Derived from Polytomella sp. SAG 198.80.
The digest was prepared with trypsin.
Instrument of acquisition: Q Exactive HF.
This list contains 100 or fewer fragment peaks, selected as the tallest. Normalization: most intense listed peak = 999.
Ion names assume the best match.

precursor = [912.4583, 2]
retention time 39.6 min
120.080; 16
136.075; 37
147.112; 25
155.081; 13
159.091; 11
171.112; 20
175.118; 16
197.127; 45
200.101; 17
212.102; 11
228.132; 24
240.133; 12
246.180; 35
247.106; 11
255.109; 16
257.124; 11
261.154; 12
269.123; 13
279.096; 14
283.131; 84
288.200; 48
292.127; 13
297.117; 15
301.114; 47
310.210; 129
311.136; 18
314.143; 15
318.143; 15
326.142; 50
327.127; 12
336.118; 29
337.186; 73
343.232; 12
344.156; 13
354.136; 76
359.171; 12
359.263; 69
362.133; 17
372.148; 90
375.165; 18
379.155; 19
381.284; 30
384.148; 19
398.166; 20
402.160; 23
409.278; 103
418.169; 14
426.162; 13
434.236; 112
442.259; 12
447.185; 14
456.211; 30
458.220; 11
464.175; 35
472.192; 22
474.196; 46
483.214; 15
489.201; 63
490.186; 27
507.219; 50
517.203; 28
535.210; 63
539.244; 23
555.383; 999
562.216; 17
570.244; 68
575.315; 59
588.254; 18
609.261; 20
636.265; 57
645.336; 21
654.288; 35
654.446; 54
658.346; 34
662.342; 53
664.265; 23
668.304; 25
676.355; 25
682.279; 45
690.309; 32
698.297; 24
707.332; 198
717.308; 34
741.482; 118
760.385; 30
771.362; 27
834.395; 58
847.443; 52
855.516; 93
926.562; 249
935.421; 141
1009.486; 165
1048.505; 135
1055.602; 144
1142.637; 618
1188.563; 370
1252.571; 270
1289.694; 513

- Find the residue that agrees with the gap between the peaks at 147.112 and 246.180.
  The difference is 99.068, which corresponds to valine (V), residue mass 99.068.

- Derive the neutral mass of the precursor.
  Take the m/z, subtract 1.00728, multiply what remains by 2, and you get 1822.902 Da.

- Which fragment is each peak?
  147.112,y1
246.180,y2
359.263,y3
555.383,y5
654.446,y6
741.482,y7
855.516,y8
926.562,y9
1055.602,y10
1142.637,y11
1289.694,y12
200.101,b3
257.124,b4
372.148,b5
535.210,b6
682.279,b7
354.136,b5-18
517.203,b6-18
664.265,b7-18
344.156,a5
507.219,a6
654.288,a7
197.127,int VP
279.096,int DY
301.114,int GAGD
310.210,int PVL
311.136,int YF
336.118,int GDY
398.166,int YFS
402.160,int SEAN
409.278,int VPVL
426.162,int DYF
120.080,immonium F
136.075,immonium Y

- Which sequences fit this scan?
  AGAGDYFSEANSVPVLVK - secure

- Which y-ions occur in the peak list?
  y1, y2, y3, y5, y6, y7, y8, y9, y10, y11 and y12.

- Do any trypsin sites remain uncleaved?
  No, none.